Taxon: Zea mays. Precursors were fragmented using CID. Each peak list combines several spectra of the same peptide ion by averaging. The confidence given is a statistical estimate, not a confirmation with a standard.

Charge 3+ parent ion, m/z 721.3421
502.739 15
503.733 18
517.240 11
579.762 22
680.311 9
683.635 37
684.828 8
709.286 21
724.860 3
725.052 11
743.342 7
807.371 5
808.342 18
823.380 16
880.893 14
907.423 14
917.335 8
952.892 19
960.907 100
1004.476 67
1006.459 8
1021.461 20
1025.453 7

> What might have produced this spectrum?
LKC[Carbamidomethyl]DYNGVAHPVVC[Carbamidomethyl]TESGR
Certainty: 99%

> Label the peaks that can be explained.
709.286 [y6]; 808.342 [y7]; 907.423 [y8]; 1004.476 [y9]; 502.739 [y9++]; 684.828 [y13++]; 823.380 [y15++]; 880.893 [y16++]; 960.907 [y17++]; 683.635 [y18+++]; 517.240 [b4]; 680.311 [b5]; 1021.461 [b9]; 579.762 [b10++]; 807.371 [b14++]